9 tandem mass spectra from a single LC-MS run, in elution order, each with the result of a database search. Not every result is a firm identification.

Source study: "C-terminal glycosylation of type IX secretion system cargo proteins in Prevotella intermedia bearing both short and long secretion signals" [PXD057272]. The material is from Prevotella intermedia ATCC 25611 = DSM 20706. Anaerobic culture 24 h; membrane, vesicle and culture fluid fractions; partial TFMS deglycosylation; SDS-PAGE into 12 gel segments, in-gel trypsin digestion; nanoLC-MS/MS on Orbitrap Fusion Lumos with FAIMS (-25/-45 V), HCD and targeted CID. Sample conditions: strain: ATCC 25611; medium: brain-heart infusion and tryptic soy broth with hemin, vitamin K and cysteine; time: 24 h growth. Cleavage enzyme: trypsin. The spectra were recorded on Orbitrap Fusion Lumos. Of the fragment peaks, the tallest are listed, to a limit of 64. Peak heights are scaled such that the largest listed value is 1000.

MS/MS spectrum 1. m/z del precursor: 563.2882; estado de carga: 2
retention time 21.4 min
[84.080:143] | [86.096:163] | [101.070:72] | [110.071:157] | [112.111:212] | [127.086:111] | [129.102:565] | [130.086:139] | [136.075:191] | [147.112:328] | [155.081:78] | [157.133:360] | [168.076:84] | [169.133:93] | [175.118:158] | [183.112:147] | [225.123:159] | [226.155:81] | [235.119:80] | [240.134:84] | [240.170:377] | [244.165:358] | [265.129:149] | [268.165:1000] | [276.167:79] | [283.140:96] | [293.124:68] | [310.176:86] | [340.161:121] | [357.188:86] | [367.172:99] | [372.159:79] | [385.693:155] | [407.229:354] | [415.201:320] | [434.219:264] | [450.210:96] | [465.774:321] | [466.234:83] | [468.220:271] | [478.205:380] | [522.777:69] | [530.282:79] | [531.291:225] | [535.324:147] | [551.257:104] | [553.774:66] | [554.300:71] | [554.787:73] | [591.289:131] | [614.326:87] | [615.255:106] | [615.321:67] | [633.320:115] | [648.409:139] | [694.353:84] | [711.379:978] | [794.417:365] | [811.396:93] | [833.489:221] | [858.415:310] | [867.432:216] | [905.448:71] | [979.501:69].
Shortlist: {"[Delta:H(2)C(2)]-IQM[Oxidation]PNQQPK": "90%"}
Order not shown by the fragments: I1-Q2, N5-Q7
Assignments:
- y1 +K, 147.112
- y2 +P, 244.165
- y5 +NQQ, 614.326
- y6 +P, 711.379
- y7 +M[Oxidation], 858.415
- b2 +[Delta:H(2)C(2)]-IQ, 268.165
- b3 +M[Oxidation], 415.201
- y1-H2O, 129.102
- y1-NH3, 130.086
- y2-H2O, 226.155
- y6-NH3, 694.353
- y7-CH4SO, 794.417
- a1, 112.111
- a2, 240.170
- p-CH4SO^2, 531.291
- internal PNQ, 340.161
- internal PNQQ, 468.220
- Imm-K-NH3, 84.080
- Imm-L/I, 86.096
- Imm-Q, 101.070

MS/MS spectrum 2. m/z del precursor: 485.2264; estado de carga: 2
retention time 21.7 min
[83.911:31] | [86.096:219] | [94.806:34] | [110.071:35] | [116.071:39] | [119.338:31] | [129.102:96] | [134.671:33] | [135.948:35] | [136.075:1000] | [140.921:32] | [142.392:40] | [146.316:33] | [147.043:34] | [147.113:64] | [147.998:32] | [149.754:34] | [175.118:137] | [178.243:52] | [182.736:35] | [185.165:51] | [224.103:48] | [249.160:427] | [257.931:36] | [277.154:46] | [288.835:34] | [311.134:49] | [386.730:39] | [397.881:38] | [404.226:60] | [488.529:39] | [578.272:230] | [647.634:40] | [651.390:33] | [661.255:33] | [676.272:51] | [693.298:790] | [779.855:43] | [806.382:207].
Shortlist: {"YLDC[Propionamide]TQR": "90%"}
Order not shown by the fragments: T5-Q6
Assignments:
- y1 +R, 175.118
- y3 +TQ, 404.226
- y4 +C[Propionamide], 578.272
- y5 +D, 693.298
- y6 +L, 806.382
- b2 +YL, 277.154
- y5-NH3, 676.272
- a2, 249.160
- Imm-L/I, 86.096
- Imm-Y, 136.075

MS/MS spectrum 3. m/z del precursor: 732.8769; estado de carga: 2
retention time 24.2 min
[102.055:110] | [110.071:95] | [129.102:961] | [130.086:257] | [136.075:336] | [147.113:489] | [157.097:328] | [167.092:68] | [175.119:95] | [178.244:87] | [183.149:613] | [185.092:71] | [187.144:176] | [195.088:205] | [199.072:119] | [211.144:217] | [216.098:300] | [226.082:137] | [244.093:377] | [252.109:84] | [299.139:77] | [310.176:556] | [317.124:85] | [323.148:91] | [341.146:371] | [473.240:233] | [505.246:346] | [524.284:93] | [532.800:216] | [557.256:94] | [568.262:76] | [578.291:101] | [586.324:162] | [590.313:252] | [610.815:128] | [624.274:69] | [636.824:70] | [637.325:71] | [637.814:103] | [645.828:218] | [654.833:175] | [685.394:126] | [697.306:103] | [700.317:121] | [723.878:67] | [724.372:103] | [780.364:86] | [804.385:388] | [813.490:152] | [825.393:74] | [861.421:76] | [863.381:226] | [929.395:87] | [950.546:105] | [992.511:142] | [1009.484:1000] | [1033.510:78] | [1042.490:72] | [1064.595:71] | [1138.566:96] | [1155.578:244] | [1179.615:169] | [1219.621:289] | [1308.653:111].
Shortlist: {"GVEN[Deamidated]NHKVLYYK": "98%"}
Order not shown by the fragments: G1-V2
Assignments:
- y1 +K, 147.113
- y2 +Y, 310.176
- y3 +Y, 473.240
- y4 +L, 586.324
- y5 +V, 685.394
- y6 +K, 813.490
- y7 +H, 950.546
- y8 +N, 1064.595
- y8^2, 532.800
- y9 +N[Deamidated], 1179.615
- y9^2, 590.313
- y10 +E, 1308.653
- y10^2, 654.833
- b2 +GV, 157.097
- b7, 780.364
- b9 +VL, 992.511
- b10 +Y, 1155.578
- b10^2, 578.291
- y1-NH3, 130.086
- y8-NH3^2, 524.284
- y10-H2O^2, 645.828
- b8-H2O, 861.421
- b10-NH3, 1138.566
- a2, 129.102
- p-H2O^2, 723.878
- p-NH3^2, 724.372
- internal NH, 252.109
- Imm-E, 102.055
- Imm-H, 110.071
- Imm-Y, 136.075

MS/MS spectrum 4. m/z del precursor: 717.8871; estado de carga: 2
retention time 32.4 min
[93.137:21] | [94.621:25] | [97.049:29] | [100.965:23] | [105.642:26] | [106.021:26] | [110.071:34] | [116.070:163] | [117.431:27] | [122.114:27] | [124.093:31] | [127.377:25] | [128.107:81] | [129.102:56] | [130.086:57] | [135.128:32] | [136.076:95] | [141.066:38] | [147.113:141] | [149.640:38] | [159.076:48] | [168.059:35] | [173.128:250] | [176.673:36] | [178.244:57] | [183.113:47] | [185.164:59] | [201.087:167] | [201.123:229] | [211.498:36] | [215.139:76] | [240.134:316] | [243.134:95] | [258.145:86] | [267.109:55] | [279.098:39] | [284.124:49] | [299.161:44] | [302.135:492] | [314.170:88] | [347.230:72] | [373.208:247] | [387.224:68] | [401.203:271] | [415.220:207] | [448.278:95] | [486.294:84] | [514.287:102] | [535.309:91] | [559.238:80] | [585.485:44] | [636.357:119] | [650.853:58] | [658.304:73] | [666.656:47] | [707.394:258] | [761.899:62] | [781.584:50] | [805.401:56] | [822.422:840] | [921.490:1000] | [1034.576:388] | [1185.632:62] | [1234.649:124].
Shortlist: {"VTGE[Methyl]IVDATSTTVK": "90%"}
Order not shown by the fragments: V1-T2, T12-V13
Assignments:
- y1 +K, 147.113
- y3 +TV, 347.230
- y4 +T, 448.278
- y5 +S, 535.309
- y6 +T, 636.357
- y7 +A, 707.394
- y8 +D, 822.422
- y9 +V, 921.490
- y10 +I, 1034.576
- y12 +GE[Methyl], 1234.649
- b2 +VT, 201.123
- b3 +G, 258.145
- b4 +E[Methyl], 401.203
- b5 +I, 514.287
- y1-H2O, 129.102
- y1-NH3, 130.086
- y8-NH3, 805.401
- b2-H2O, 183.113
- b3-H2O, 240.134
- a2, 173.128
- a4, 373.208
- a5, 486.294
- internal TG-H2O, 141.066
- internal TG, 159.076
- internal GE[Methyl], 201.087
- internal TGE[Methyl]-H2O, 284.124
- internal TGE[Methyl], 302.135
- internal GE[Methyl]I, 314.170
- internal TGE[Methyl]I, 415.220

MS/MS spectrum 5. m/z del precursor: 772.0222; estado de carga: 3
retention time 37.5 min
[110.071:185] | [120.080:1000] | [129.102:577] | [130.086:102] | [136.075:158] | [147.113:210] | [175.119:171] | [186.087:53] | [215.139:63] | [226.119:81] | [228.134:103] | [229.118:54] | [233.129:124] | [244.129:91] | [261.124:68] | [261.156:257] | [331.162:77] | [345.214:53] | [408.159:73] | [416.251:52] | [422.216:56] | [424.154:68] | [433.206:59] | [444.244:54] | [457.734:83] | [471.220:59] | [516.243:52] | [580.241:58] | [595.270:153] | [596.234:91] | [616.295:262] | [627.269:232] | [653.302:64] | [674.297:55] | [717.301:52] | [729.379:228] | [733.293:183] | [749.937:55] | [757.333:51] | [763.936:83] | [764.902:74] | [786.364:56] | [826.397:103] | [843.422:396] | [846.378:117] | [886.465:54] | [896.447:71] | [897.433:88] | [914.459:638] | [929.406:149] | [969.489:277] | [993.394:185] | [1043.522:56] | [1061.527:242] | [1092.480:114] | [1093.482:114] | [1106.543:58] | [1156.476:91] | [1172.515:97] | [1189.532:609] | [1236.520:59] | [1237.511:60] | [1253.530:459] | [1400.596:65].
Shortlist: {"KSDLGDLNAFPYM[Oxidation]LHM[Dioxidation]GDNK": "90%"}
Order not shown by the fragments: S2-D3, G5-D6, Y12-M13, G17-D18
Assignments:
- y1 +K, 147.113
- y2 +N, 261.156
- y4 +GD, 433.206
- y5 +M[Dioxidation], 596.234
- y6 +H, 733.293
- y7 +L, 846.378
- y9 +YM[Oxidation], 1156.476
- y10 +P, 1253.530
- y10^2, 627.269
- y11 +F, 1400.596
- y19^2, 1093.482
- b3 +KSD, 331.162
- b4 +L, 444.244
- b6 +GD, 616.295
- b7 +L, 729.379
- b8 +N, 843.422
- b8^2, 422.216
- b9 +A, 914.459
- b9^2, 457.734
- b10 +F, 1061.527
- y1-H2O, 129.102
- y1-NH3, 130.086
- y2-NH3, 244.129
- y9-CH4SO, 1092.480
- y10-CH4SO, 1189.532
- y10-CH4SO^2, 595.270
- b8-NH3, 826.397
- b9-H2O, 896.447
- b9-NH3, 897.433
- b10-H2O, 1043.522
- a4, 416.251
- a9, 886.465
- internal NA, 186.087
- internal LN, 228.134
- internal DL, 229.118
- internal PY-CO, 233.129
- internal PY, 261.124
- internal PYM[Oxidation], 408.159
- Imm-H, 110.071
- Imm-F, 120.080
- Imm-Y, 136.075

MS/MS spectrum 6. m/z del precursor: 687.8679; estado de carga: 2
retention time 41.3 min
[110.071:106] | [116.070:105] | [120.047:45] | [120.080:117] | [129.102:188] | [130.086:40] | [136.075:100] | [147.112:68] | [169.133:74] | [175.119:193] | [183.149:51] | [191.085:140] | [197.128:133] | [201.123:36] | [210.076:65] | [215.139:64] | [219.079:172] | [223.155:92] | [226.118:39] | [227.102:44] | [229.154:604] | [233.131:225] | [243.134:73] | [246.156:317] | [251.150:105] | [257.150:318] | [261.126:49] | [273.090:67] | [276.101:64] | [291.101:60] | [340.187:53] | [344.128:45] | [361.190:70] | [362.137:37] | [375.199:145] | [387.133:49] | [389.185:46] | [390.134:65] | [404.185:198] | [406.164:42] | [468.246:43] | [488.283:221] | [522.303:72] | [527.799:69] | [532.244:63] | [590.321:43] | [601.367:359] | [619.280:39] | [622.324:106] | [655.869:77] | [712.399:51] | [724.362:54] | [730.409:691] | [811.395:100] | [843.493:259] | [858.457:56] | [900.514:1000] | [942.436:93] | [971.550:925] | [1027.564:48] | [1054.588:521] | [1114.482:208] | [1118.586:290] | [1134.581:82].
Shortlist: {"LE[Methyl]M[Oxidation]AGIEIIEAR": "90%"}
Order not shown by the fragments: L1-E2
Assignments:
- y1 +R, 175.119
- y2 +A, 246.156
- y3 +E, 375.199
- y4 +I, 488.283
- y5 +I, 601.367
- y6 +E, 730.409
- y7 +I, 843.493
- y8 +G, 900.514
- y9 +A, 971.550
- y10 +M[Oxidation], 1118.586
- b2 +LE[Methyl], 257.150
- b3 +M[Oxidation], 404.185
- b5 +AG, 532.244
- y6-H2O, 712.399
- y10-CH4SO, 1054.588
- y11-H2O^2, 622.324
- b3-CH4SO, 340.187
- b5-CH4SO, 468.246
- a2, 229.154
- p-CH4SO^2, 655.869
- internal M[Oxidation]A-CO, 191.085
- internal IE-CO, 215.139
- internal M[Oxidation]A, 219.079
- internal IE, 243.134
- internal E[Methyl]M[Oxidation]-H2O, 273.090
- internal M[Oxidation]AG, 276.101
- internal E[Methyl]M[Oxidation], 291.101
- internal E[Methyl]M[Oxidation]A-H2O, 344.128
- internal E[Methyl]M[Oxidation]A, 362.137
- internal M[Oxidation]AGI, 389.185

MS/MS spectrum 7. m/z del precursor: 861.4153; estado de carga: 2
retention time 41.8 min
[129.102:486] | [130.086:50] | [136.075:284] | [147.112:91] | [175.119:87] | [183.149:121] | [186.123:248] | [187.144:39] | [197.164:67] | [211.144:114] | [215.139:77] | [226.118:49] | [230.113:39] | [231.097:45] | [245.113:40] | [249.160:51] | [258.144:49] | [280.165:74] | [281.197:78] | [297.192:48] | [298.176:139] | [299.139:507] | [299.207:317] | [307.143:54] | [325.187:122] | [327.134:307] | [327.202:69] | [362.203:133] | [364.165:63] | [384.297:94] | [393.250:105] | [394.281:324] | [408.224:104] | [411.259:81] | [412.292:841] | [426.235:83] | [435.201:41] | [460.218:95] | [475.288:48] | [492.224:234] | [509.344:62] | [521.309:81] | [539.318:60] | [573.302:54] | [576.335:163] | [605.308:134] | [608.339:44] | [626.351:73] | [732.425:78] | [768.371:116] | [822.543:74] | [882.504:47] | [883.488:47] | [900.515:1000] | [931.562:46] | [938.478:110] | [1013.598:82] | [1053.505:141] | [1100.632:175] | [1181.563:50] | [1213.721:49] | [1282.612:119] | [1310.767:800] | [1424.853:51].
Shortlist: {"YYITQN[Deamidated]GLYLGAGC[Carbamidomethyl]K": "99%"}
Order not shown by the fragments: G7-L8
Assignments:
- y1 +K, 147.112
- y2 +C[Carbamidomethyl], 307.143
- y3 +G, 364.165
- y4 +A, 435.201
- y5 +G, 492.224
- y6 +L, 605.308
- y7 +Y, 768.371
- y9 +GL, 938.478
- y10 +N[Deamidated], 1053.505
- y11 +Q, 1181.563
- y12 +T, 1282.612
- b2 +YY, 327.134
- y1-H2O, 129.102
- y1-NH3, 130.086
- a2, 299.139
- Imm-Y, 136.075

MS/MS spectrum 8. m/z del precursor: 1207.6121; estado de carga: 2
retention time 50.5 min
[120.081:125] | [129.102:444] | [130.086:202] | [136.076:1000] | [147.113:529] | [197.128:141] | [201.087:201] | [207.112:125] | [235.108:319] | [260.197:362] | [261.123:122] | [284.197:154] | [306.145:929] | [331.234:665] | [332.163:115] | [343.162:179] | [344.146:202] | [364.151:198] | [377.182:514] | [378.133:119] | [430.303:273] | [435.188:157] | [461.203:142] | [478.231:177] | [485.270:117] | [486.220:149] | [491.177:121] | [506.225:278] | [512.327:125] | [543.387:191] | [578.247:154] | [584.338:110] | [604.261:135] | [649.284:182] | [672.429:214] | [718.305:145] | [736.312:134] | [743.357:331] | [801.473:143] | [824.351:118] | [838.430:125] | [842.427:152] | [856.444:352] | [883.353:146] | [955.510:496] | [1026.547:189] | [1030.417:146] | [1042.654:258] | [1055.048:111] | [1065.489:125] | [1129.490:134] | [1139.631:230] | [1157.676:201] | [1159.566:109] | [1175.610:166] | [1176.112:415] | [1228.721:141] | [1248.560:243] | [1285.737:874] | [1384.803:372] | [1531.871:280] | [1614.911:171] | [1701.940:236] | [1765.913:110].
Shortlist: {"AAYAEE[Methyl]SM[Oxidation]FVGADKLEELVALK": "85%"}
Order not shown by the fragments: A1-Y3, K14-L15
Assignments:
- y1 +K, 147.113
- y2 +L, 260.197
- y3 +A, 331.234
- y4 +V, 430.303
- y5 +L, 543.387
- y6 +E, 672.429
- y7 +E, 801.473
- y9 +KL, 1042.654
- y10 +D, 1157.676
- y11 +A, 1228.721
- y12 +G, 1285.737
- y13 +V, 1384.803
- y14 +F, 1531.871
- y19^2, 1055.048
- b3 +AAY, 306.145
- b4 +A, 377.182
- b5 +E, 506.225
- b6 +E[Methyl], 649.284
- b7 +S, 736.312
- b8 +M[Oxidation], 883.353
- b9 +F, 1030.417
- b10 +V, 1129.490
- y1-H2O, 129.102
- y1-NH3, 130.086
- y15-CH4SO, 1614.911
- y16-CH4SO, 1701.940
- b7-H2O, 718.305
- b10-CH4SO, 1065.489
- a5, 478.231
- p-CH4SO^2, 1175.610
- internal AE, 201.087
- internal AY-CO, 207.112
- internal AY, 235.108
- internal LVA, 284.197
- internal VGAD, 343.162
- internal AEE[Methyl], 344.146
- internal YAE, 364.151
- internal E[Methyl]SM[Oxidation], 378.133
- internal AYAE, 435.188
- Imm-F, 120.081
- Imm-Y, 136.076
- p-CH4SO^2+i, 1176.112

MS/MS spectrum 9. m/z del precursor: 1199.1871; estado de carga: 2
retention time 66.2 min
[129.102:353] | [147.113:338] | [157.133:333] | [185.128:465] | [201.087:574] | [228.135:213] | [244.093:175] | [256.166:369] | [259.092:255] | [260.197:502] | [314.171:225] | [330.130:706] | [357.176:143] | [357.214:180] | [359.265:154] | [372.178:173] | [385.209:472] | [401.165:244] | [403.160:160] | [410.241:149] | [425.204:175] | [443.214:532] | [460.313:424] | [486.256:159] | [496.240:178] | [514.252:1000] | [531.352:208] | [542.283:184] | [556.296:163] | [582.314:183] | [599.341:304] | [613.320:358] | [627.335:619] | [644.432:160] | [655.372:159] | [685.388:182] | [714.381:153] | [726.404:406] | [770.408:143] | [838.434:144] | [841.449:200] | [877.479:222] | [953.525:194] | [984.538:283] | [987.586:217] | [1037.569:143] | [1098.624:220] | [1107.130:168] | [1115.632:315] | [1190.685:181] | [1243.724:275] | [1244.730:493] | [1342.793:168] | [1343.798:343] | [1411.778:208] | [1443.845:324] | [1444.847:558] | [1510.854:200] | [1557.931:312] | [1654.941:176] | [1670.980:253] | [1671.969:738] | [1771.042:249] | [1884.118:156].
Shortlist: {"AIAEELVN[Deamidated]LTVKEVNELATVLK": "60%", "AIAEELVNLTVKEVNELATVLK as its M+1 isotope": "25%", "AIAEELVNLTVKEVN[Deamidated]ELATVLK": "5%"}
The 1 Da shift has two readings: isotope or deamidation.
Assignments (best match):
- y1 +K, 147.113
- y2 +L, 260.197
- y3 +V, 359.265
- y4 +T, 460.313
- y5 +A, 531.352
- y6 +L, 644.432
- y10, 1115.632
- y11 +K, 1243.724
- y12 +V, 1342.793
- y13 +T, 1443.845
- y15 +N[Deamidated]L, 1671.969
- y16 +V, 1771.042
- y17 +L, 1884.118
- y20^2 +AEE, 1107.130
- b2 +AI, 185.128
- b3 +A, 256.166
- b4 +E, 385.209
- b5 +E, 514.252
- b6 +L, 627.335
- b7 +V, 726.404
- b13, 1411.778
- b14 +V, 1510.854
- y1-H2O, 129.102
- y15-NH3, 1654.941
- b5-H2O, 496.240
- a2, 157.133
- a4, 357.214
- a5, 486.256
- a6, 599.341
- internal AE, 201.087
- internal NE, 244.093
- internal EE, 259.092
- internal IAE, 314.171
- internal AEE, 330.130
- internal NEL, 357.176
- internal EEL, 372.178
- internal IAEE, 443.214
- y13+i, 1444.847